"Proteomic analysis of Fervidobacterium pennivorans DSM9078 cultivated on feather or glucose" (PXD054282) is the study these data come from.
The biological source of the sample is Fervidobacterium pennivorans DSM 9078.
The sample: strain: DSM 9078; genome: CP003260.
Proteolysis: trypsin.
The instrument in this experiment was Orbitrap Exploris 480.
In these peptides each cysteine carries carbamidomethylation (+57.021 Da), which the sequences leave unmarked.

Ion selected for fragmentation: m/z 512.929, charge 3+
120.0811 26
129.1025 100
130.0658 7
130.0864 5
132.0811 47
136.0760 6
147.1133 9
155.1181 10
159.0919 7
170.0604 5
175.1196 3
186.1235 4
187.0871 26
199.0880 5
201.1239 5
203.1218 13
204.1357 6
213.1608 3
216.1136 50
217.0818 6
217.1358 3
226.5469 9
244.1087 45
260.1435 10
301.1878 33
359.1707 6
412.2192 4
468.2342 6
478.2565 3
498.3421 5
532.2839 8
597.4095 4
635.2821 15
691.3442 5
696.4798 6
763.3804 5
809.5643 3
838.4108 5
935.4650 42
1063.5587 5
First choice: GWVMKPFNFEPGK
Probability: 0.98
Calculated monoisotopic mass: 1535.7595 Da
Cleavages seen: 8 of 12
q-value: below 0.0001
Termini: one end was not made by the enzyme
Ions assigned: 120.0811 is imm(F); 129.1025 is y1-H2O; 130.0864 is y1-NH3; 147.1133 is y1; 159.0919 is imm(W); 186.1235 is y2-H2O; 204.1357 is y2; 216.1136 is a2; 244.1087 is b2; 260.1435 is int(MK); 301.1878 is y3; 359.1707 is int(PFN); 412.2192 is y4-H2O; 468.2342 is y8++; 532.2839 is y9++; 635.2821 is int(PFNFE); 691.3442 is y6; 838.4108 is y7; 935.4650 is y8; 1063.5587 is y9